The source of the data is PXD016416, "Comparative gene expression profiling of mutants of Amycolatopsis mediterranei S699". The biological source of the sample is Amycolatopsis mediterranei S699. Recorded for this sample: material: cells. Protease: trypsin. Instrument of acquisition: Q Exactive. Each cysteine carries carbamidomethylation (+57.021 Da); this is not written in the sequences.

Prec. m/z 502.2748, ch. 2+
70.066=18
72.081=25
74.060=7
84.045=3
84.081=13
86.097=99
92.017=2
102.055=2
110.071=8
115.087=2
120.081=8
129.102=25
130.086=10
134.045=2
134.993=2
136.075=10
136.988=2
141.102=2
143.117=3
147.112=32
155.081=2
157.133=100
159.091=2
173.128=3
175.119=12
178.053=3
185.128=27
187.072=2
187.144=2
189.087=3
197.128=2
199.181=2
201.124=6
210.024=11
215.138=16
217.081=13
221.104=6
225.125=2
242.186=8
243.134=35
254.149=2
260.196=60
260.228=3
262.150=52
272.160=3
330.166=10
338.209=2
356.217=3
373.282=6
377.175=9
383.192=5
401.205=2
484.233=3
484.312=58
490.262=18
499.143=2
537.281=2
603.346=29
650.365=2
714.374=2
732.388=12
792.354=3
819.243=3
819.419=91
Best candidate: AISELIDSR 99%
Modifications: none
Theoretical neutral mass: 1002.5346 Da
Error: +0.5 ppm
Matched intensity: 62%
Backbone bonds with an ion: 7 of 8
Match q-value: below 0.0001
Organism: Amycolatopsis mediterranei
Observed mass: 1002.535 Da
Fragment assignments:
m/z 84.045: imm(E-H2O)
m/z 86.097: imm(L/I)
m/z 102.055: imm(E)
m/z 157.133: a2+
m/z 173.128: internal-IS-CO
m/z 175.119: y1+
m/z 185.128: b2+
m/z 189.087: internal-SE-CO
m/z 201.124: internal-IS
m/z 215.138: internal-EL-CO
m/z 217.081: internal-SE
m/z 225.125: internal-EL-H2O
m/z 243.134: internal-EL
m/z 254.149: b3-H2O+
m/z 262.150: y2+
m/z 272.160: b3+
m/z 330.166: internal-ISE
m/z 338.209: internal-ELI-H2O
m/z 356.217: internal-ELI
m/z 377.175: y3+
m/z 383.192: b4-H2O+
m/z 401.205: b4+
m/z 490.262: y4+
m/z 603.346: y5+
m/z 714.374: y6-H2O+
m/z 732.388: y6+
m/z 819.419: y7+